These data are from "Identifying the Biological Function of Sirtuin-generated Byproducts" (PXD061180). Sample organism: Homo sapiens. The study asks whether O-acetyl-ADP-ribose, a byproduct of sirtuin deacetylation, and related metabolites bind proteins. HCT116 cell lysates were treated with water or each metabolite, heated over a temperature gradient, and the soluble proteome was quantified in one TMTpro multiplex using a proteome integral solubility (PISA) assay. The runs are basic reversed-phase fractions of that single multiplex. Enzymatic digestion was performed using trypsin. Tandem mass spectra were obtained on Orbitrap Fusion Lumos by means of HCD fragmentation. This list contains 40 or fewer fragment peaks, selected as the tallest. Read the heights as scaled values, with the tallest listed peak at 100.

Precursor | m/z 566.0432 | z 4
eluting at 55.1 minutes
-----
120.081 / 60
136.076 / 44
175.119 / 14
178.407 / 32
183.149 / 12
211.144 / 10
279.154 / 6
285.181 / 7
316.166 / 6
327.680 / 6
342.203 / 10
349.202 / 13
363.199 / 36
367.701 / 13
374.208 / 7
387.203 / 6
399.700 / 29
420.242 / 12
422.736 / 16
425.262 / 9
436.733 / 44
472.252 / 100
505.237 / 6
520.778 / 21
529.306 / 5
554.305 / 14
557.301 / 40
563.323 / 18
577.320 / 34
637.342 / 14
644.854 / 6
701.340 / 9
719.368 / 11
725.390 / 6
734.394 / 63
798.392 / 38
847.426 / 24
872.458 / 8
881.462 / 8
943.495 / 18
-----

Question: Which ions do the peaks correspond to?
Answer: 175.119 is y1, 425.262 is y3, 554.305 is y4, 701.340 is y5, 798.392 is y6, 399.700 is y6++, 420.242 is b1, 557.301 is b2, 279.154 is b2++, 327.680 is b3++, 725.390 is b4, 363.199 is b4++, 872.458 is b5, 436.733 is b5++, 943.495 is b6, 472.252 is b6++, 520.778 is b7++, 577.320 is b8++, 637.342 is y5-CH4SO, 734.394 is y6-CH4SO, 367.701 is y6-CH4SO++, 881.462 is y7-CH4SO, 529.306 is a2, 183.149 is int. PL-CO, 211.144 is int. PL, 316.166 is int. PAF, 374.208 is int. PLY, 387.203 is int. PAFA, 120.081 is imm(F), 136.076 is imm(Y)

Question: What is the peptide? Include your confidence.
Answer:
#1 [+304.2071]-DHPAFAPLYFPM[+15.9949]ELHR (0.99)